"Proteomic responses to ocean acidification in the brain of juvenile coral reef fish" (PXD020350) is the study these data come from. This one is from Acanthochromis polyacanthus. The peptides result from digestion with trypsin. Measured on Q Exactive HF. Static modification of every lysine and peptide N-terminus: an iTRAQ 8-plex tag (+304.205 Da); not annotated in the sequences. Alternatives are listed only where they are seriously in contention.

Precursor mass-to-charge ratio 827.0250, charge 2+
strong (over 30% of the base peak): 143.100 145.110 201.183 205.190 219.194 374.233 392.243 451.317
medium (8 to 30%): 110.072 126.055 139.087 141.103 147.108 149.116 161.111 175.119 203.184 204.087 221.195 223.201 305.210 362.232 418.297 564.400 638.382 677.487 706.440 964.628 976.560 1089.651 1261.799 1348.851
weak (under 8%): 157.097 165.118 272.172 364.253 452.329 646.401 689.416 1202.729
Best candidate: SPTVSSLILK, 99%
Formula: C61[13C]14H133N17[15N]2O21
Mass error: +1.2 ppm
Taxon: Acanthochromis polyacanthus
Measured neutral mass: 1652.035 Da
Order not shown by the fragments: P2-V4, S5-L7
Annotation: 451.32 -> y1, 564.40 -> y2, 677.49 -> y3, 964.63 -> y6, 1261.80 -> y9, 392.24 -> b1, 689.42 -> b4, 976.56 -> b7, 1089.65 -> b8, 1202.73 -> b9, 364.25 -> a1, 305.21 -> tag ion